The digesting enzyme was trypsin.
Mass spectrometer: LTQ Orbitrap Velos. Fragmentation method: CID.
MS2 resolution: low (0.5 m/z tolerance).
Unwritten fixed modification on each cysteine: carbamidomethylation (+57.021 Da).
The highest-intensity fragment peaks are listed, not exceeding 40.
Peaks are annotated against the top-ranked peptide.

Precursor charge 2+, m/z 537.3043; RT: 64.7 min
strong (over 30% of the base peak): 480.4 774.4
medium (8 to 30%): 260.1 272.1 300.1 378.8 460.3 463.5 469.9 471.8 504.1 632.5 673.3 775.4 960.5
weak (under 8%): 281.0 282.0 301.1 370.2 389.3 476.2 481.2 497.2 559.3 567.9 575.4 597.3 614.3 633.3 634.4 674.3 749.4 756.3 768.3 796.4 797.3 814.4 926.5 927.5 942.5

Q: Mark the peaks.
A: 774.4 y7 | 480.4 y8++ | 300.1 b2 | 775.4 y7 13C | 471.8 y8-H2O++ | 378.8 y7-H2O++ | 673.3 y6 | 272.1 a2 | 260.1 y2 | 460.3 y4 | 960.5 y8 | 796.4 b7-H2O | 942.5 y8-H2O | 756.3 y7-H2O | 497.2 b4-H2O | 559.3 y5 | 814.4 b7 | 389.3 y3 | 614.3 b5 | 674.3 y6 13C | 597.3 b5-NH3

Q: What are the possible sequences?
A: IWTNVAEIK [very high, 99%]

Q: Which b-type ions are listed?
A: b2, b5 and b7.

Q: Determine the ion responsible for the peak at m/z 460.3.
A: mz=460.3; ion=y4; description=the last 4 residues (AEIK), charge 1+

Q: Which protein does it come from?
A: F0F1 ATP synthase subunit beta (FEF30_02980, A0ABD4SXH8, Mesomycoplasma hyopneumoniae), residues 8 to 16 (other genes whose proteins hold it: 1).